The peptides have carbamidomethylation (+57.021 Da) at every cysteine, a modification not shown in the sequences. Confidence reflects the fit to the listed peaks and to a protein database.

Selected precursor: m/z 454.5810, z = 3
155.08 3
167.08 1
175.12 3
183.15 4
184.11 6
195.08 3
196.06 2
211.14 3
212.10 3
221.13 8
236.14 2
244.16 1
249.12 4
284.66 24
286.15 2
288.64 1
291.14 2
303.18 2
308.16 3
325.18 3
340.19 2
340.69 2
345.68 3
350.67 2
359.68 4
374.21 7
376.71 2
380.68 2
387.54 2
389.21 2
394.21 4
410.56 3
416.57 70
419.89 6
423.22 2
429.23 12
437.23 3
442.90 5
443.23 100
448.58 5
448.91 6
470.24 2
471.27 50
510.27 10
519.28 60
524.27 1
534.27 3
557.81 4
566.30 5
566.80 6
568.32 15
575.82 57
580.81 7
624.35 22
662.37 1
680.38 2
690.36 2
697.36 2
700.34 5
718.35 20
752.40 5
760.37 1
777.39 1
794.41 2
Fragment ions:
175.12: y1
303.18: y2
374.21: y3
471.27: y4
236.14: y4(2+)
568.32: y5
284.66: y5(2+)
752.40: y7
376.71: y7(2+)
519.28: y9(2+)
575.82: y10(2+)
624.35: y11(2+)
416.57: y11(3+)
212.10: b2
325.18: b3
794.41: b7
286.15: y2-17
510.27: y9-18(2+)
195.08: b2-17
308.16: b3-17
690.36: b6-17
345.68: b6-17(2+)
777.39: b7-17
437.23: b8-18(2+)
184.11: a2
448.58: parent-18(3+)
448.91: parent-17(3+)
183.15: internal PL-28
211.14: internal PL
340.19: internal PLE
394.21: internal PPAQ
470.24: internal ERPS
680.38: internal PLERPS
Putative IDs: {"NPLERPSPPAQR": "confident, 99%"}
Modifications: none; Theoretical neutral mass: 1360.7211 Da; Precursor mass error: +0.0 ppm; Matched intensity: 64%; Backbone bonds with an ion: 9 of 11; Residues whose order the peaks leave open: E4-R5, P6-S7

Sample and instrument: The sample: run type: standard. Fragmentation used: HCD. The sample consists of synthetic peptides.